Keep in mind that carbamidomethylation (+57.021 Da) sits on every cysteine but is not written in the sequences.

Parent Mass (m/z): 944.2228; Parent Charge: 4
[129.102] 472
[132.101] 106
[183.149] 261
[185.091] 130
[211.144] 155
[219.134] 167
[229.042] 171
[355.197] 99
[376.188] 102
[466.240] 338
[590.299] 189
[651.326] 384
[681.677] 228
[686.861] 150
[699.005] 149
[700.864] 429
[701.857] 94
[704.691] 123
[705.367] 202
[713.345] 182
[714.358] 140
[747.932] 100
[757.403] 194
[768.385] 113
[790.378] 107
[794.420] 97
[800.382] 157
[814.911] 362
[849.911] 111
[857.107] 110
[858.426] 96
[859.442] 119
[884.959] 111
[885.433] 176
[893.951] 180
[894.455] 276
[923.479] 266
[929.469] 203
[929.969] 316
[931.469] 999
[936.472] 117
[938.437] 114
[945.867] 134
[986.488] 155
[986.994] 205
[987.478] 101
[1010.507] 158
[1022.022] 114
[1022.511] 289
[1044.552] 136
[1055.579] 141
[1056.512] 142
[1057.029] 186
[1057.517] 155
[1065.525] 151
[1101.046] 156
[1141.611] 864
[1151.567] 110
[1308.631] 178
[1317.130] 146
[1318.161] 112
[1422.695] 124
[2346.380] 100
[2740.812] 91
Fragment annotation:
y1	132.101
y2	219.134
y6	705.367
y8	931.469
y8 2+	466.240
y9	1044.552
y10	1141.611
b14 2+	651.326
b15 2+	700.864
b16 2+	757.403
b17 2+	814.911
b18 2+	858.426
b19 2+	893.951
b20 2+	929.469
b21 2+	986.488
b22 2+	1022.022
b22 3+	681.677
b23 2+	1065.525
b24 2+	1101.046
b25 2+	1151.567
b28 2+	1317.130
b2-NH3	211.144
b18-NH3 2+	849.911
b19-NH3 2+	885.433
b23-H2O 2+	1056.512
b28-NH3 2+	1308.631
internal PEK	355.197
internal PEKTQE	713.345
b19 2+ iso1	894.455
b20 2+ iso1	929.969
b21 2+ iso1	986.994
What it could be:
1. KVGGTKPAGGDFGEVLN[Deamidated]SAANASATTTEPLPEKTQESL (90%)
Molecular formula: C161H261N43O61
Calculated mass: 3772.8643 Da
Share of listed intensity explained: 60%
Bond coverage: 18 of 37
Taxon: Homo sapiens
Measured neutral mass: 3772.862 Da
Order not shown by the fragments: K1-E14, T26-E28, P31-E32, K33-E36

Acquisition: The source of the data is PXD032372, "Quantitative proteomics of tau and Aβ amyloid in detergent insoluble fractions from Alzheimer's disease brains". Sample from Homo sapiens. The protein sample was treated with Lys-N for digestion. Peptides were fragmented with HCD and the spectra were recorded on Orbitrap Eclipse.